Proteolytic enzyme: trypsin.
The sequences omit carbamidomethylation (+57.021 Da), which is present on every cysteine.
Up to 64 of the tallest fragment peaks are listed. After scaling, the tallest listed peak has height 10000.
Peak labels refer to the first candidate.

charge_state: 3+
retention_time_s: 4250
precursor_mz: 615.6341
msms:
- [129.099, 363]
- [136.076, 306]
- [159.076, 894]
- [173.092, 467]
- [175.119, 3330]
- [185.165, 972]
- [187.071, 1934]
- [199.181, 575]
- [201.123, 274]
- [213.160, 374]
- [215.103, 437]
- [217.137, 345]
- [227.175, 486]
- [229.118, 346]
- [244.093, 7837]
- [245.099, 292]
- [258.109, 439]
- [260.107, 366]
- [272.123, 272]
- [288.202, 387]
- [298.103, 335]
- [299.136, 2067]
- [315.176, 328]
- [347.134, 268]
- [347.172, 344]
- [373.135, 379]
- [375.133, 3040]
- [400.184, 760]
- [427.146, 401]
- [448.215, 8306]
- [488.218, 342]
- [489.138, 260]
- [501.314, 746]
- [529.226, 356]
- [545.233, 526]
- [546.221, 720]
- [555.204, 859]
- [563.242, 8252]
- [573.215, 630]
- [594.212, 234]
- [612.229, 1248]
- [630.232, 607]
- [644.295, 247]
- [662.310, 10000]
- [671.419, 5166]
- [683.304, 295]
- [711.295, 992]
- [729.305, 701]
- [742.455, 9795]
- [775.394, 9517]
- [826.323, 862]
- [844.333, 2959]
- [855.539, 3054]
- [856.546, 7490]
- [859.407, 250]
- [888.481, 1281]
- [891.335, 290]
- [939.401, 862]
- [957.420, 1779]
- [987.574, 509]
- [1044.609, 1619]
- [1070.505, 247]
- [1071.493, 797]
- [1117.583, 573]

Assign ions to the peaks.
175.119: y(1), 448.215: y(4), 563.242: y(5), 662.310: y(6), 775.394: y(7), 888.481: y(8), 573.215: b(5), 630.232: b(6), 729.305: b(7), 844.333: b(8), 957.420: b(9), 1070.505: b(10), 545.233: y(5)-H2O, 546.221: y(5)-NH3, 644.295: y(6)-H2O, 298.103: b(3)-H2O, 427.146: b(4)-H2O, 555.204: b(5)-H2O, 612.229: b(6)-H2O, 711.295: b(7)-H2O, 826.323: b(8)-H2O, 939.401: b(9)-H2O, 173.092: a(2), 159.076: internal-TG, 185.165: internal-LV-CO, 199.181: internal-LL-CO, 201.123: internal-DL-CO, 213.160: internal-LV, 215.103: internal-VD, 227.175: internal-LL, 229.118: internal-DL, 258.109: internal-EQ, 272.123: internal-GVD, 373.135: internal-DEQ, 400.184: internal-QGVD

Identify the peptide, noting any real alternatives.
EADEQGVDLLLVDTGDR [firm, 99%]
Another precursor seems to contribute: DAGMIAGLNVLR (2+), giving 187.071: b(2), 244.093: b(3), 288.202: y(2), 375.133: b(4), 488.218: b(5), 501.314: y(4), 671.419: y(6), 742.455: y(7), 855.539: y(8)